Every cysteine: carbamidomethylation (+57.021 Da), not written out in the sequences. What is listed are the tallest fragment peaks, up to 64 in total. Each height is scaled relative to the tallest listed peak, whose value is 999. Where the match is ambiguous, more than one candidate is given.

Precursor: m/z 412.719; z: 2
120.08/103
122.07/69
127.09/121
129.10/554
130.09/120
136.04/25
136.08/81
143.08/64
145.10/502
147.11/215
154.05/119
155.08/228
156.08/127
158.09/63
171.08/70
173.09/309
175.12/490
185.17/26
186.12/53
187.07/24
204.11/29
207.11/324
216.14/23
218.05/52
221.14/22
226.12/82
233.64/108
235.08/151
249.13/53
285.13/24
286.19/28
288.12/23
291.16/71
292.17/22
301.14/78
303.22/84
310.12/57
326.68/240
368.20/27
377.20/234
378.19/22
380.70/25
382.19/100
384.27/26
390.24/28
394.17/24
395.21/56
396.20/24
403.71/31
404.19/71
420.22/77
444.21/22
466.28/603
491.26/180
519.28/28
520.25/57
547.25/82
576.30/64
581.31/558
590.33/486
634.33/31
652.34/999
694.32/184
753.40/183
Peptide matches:
#1 ATADYKR: high
Mods: none
Formula: C35H57N11O12
Monoisotopic mass: 823.4188 Da
Intensity explained: 54%
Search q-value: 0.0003
Measured neutral mass: 823.423 Da
Annotated peaks: imm(Y) (136.08) | a2 (145.10) | b2-18 (155.08) | y1-17 (158.09) | b2 (173.09) | y1 (175.12) | int(AD) (187.07) | a3 (216.14) | b3-18 (226.12) | y2-17 (286.19) | int(TAD) (288.12) | y4(2+) (291.16) | int(YK) (292.17) | y2 (303.22) | y5(2+) (326.68) | y6-18(2+) (368.20) | y6(2+) (377.20) | precursor-18(2+) (403.71) | y3 (466.28) | y4 (581.31) | y5-18 (634.33) | y5 (652.34) | y6 (753.40)

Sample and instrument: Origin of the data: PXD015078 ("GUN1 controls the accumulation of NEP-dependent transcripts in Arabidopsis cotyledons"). The sample was prepared from Arabidopsis thaliana. Conditions of this sample: strain: Col-0; genotype: wild type; material: seedlings (cotyledons); treatment: lincomycin; time: 6 days after sowing; extract: soluble protein fraction. For digestion, trypsin was used. These spectra were measured on Q Exactive.